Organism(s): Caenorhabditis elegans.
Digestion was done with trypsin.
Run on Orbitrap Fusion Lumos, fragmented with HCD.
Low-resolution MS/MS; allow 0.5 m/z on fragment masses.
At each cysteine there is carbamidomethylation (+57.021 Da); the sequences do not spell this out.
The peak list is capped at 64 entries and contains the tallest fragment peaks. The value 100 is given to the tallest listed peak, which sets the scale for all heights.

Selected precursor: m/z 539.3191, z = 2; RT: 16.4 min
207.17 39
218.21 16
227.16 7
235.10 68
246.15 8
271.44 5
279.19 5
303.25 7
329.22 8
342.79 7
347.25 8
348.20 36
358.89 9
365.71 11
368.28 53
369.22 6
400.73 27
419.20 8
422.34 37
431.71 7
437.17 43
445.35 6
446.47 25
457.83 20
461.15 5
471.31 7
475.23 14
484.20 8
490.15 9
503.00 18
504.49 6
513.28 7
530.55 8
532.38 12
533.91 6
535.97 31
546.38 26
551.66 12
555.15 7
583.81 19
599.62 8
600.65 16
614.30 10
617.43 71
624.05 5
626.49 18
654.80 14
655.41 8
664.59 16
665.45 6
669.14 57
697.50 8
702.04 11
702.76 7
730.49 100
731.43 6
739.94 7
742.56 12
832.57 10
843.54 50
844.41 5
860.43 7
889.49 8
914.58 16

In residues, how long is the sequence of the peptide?
10 residues in total.

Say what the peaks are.
730.49 [y7+] | 617.43 [y6+] | 235.10 [b2+] | 843.54 [y8+] | 207.17 [a2+] | 422.34 [y8++] | 348.20 [b3+] | 546.38 [y5+] | 457.83 [y9++] | 218.21 [y2+] | 914.58 [y9+] | 475.23 [y4+] | 532.38 [b5+] | 365.71 [y7++] | 329.22 [y3-H2O+] | 347.25 [y3+] | 860.43 [b8+] | 731.43 [b7+] | 461.15 [b4+] | 844.41 [y8+ isotope]

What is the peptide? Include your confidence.
YAILAAKEAK
Chance of being right: 99%
Lower-ranked matches: none